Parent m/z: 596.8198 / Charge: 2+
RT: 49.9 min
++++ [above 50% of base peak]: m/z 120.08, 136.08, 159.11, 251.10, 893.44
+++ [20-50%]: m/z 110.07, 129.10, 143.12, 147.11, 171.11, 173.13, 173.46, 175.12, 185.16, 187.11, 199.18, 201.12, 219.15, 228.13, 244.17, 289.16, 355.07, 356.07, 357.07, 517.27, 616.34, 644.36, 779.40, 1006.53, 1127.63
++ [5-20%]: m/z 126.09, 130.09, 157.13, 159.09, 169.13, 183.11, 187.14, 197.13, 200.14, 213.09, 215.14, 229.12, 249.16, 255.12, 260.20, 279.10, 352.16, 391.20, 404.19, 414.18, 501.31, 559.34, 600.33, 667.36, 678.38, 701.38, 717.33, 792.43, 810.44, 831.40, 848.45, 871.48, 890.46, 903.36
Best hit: SVINYVLDNR
ID confidence: high, 99%
Modified residues: none | Precursor error: +0.2 ppm | Bonds covered: 8 of 9 | Measured neutral mass: 1191.625 Da
Assignments:
136.08  imm(Y)
159.11  a2
175.12  y1
187.11  b2
289.16  y2
391.20  INY internal
404.19  y3
517.27  y4
616.34  y5
779.40  y6
893.44  y7
1006.53  y8

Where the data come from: The digest was prepared with trypsin. Spectra from Orbitrap Fusion, fragmentation method HCD.